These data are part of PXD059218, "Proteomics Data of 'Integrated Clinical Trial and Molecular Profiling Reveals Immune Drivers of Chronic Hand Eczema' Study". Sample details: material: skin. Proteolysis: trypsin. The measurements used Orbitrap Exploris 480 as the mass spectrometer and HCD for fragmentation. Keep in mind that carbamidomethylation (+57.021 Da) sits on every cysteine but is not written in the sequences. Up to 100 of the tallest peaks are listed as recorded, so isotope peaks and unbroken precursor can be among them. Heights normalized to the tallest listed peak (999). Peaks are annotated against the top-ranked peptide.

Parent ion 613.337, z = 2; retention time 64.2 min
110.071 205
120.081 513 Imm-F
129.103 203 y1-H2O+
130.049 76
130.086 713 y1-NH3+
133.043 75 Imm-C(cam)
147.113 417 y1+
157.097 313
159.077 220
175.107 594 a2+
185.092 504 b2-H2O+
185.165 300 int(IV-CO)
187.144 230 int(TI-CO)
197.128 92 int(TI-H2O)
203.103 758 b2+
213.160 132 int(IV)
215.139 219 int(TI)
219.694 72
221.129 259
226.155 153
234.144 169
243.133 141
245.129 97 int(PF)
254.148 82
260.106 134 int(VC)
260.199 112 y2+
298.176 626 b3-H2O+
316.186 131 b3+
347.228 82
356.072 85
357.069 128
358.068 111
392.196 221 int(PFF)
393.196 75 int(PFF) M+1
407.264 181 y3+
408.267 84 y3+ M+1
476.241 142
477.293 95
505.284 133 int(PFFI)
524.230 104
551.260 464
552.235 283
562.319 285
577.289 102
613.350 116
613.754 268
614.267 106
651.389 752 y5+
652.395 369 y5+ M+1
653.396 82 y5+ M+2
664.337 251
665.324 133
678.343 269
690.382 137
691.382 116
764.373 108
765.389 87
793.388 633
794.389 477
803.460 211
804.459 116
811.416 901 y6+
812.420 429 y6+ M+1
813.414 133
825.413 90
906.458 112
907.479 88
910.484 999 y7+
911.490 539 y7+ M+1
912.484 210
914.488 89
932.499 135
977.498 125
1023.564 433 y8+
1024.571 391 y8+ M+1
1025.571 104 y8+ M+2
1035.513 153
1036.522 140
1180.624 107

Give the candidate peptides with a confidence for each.
TTIVCPFFIK
Conf.: almost certain
Next best: none in contention

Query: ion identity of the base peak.
Peak at m/z 910.484, assigned y7+: the last 7 residues (VCPFFIK), charge 1+.

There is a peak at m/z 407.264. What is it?
m/z 407.264, ion y3+, the last 3 residues (FIK), charge 1+.

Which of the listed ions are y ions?
y1, y2, y3, y5, y6, y7 and y8.

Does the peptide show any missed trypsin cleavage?
The peptide contains none.